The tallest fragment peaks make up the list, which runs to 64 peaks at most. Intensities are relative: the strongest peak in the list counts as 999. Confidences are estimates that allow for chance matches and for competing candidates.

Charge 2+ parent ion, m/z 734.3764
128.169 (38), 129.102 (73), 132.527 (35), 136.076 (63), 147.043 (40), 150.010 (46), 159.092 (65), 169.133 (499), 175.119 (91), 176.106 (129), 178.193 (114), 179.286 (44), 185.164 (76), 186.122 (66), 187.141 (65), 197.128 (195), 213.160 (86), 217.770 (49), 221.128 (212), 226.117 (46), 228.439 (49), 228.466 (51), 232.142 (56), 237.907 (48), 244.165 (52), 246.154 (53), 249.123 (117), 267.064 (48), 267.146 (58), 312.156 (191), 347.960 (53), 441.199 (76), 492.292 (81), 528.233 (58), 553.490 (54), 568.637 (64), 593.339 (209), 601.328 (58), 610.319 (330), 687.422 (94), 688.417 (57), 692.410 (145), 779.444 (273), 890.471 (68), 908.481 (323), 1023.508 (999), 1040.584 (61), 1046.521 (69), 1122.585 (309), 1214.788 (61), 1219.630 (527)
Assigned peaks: 175.119: y1, 232.142: y2, 492.292: y4, 593.339: y5, 692.410: y6, 779.444: y7, 908.481: y8, 1023.508: y9, 1122.585: y10, 1219.630: y11, 610.319: y11 2+, 249.123: b2, 890.471: y8-H2O, 221.128: a2, 169.133: internal PV-CO, 197.128: internal PV, 312.156: internal PVD, 441.199: internal PVDE, 528.233: internal PVDES
Top hit: FTPVDESVTFIGR (confident)
PTMs: none | Chemical formula: C67H102N16O21 | Calculated monoisotopic mass: 1466.7405 Da | Precursor error: -1.6 ppm | Backbone bonds with an ion: 10 of 12 | Protein match: WASH complex subunit 5 (WASHC5, Q12768) | Protein positions: 811-823 | Organism: Homo sapiens

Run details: The sample was taken from Homo sapiens. Sample details: material: retinal pigment epithelium, organelle-enriched fraction; clinical group: no AMD (Minnesota Grading System stage 1). Protein digestion was performed with trypsin. Instrument | Orbitrap Fusion Lumos.